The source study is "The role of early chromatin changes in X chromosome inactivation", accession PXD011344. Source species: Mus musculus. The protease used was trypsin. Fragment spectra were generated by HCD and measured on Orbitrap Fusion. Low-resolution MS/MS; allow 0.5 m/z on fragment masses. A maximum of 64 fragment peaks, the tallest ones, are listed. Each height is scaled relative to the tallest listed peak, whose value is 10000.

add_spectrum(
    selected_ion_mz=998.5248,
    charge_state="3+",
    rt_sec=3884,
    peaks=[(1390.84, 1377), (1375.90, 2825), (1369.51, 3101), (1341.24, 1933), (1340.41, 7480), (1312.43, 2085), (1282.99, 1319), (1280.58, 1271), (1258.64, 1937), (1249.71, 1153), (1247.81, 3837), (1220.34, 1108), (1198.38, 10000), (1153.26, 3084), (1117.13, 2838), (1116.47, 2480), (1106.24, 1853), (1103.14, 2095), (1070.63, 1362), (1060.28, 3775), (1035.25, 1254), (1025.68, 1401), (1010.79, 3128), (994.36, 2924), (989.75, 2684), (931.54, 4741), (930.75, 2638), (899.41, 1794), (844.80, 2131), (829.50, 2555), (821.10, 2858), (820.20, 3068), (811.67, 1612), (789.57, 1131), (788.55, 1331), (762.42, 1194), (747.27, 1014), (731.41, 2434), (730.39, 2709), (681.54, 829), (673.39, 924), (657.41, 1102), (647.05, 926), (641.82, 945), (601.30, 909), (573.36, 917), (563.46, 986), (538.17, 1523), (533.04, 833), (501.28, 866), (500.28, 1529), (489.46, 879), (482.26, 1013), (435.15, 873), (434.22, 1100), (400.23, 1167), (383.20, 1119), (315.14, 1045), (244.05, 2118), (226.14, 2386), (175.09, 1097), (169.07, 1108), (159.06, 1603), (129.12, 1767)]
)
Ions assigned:
y1-H2O 129.12
b3-H2O 226.14
b3 244.05
b4 315.14
b7-H2O 482.26
b7 500.28
y11++ 601.30
b9 762.42
y18++ 1010.79
y19++ 1060.28
y20++ 1116.47
y21++ 1198.38
y22++ 1247.81
y12 1258.64
y25++ 1340.41
y26++ 1375.90
Best candidate: GSVAGGAVYLVYDQELLGPSDKSEAALRK, probability 90%
Calculated mass: 2992.5506 Da; Cleavages seen: 9 of 28; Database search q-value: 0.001; Protein match: MICOS complex subunit MIC13 (Micos13, Q8R404); Residues: 15-43; Precursor neutral mass: 2992.553 Da